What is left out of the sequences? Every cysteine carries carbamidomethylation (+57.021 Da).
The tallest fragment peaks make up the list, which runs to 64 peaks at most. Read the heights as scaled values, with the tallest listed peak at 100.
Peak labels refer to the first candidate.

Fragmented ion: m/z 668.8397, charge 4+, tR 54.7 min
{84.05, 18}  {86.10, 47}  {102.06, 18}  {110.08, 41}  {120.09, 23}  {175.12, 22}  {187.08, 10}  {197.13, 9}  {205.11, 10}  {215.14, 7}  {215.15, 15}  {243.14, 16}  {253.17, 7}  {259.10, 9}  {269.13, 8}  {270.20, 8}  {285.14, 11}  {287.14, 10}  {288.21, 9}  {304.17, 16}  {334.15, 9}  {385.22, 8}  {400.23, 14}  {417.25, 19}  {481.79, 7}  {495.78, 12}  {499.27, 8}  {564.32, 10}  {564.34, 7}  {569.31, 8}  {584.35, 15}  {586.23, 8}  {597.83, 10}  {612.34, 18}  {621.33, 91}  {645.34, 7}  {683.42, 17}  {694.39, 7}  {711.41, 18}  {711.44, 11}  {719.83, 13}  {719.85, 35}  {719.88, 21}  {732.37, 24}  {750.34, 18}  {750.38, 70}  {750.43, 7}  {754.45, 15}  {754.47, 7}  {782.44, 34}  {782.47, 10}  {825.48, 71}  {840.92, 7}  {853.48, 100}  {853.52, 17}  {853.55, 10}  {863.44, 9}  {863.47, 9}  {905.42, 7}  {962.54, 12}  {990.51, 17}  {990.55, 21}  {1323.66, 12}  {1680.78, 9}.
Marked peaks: y4+ 564.32, y5+ 621.33, y6+ 750.38, y7+ 863.47, b3+ 385.22, b5+ 612.34, b6+ 711.41, b7+ 782.47, b8+ 853.48, b9+ 990.55, b9++ 495.78, b10++ 569.31, b11++ 597.83, b12+ 1323.66, b13++ 719.85, b15++ 840.92, y2-NH3+ 287.14, y3-NH3+ 400.23, y6-H2O+ 732.37, b6-NH3+ 694.39, a5+ 584.35
Best match: IRDNIVAAHFGEDLEEIEGFLER
Estimated confidence: 99%
Other possibilities: none found
Modifications: none | Molecular formula: C118H182N32O39 | Calculated monoisotopic mass: 2671.3242 Da | Share of listed intensity explained: 43% | Backbone bonds with an ion: 15 of 22 | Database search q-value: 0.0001

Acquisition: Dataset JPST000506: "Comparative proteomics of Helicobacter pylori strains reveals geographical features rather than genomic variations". Experimental condition: organism: Helicobacter pylori. Digested with trypsin.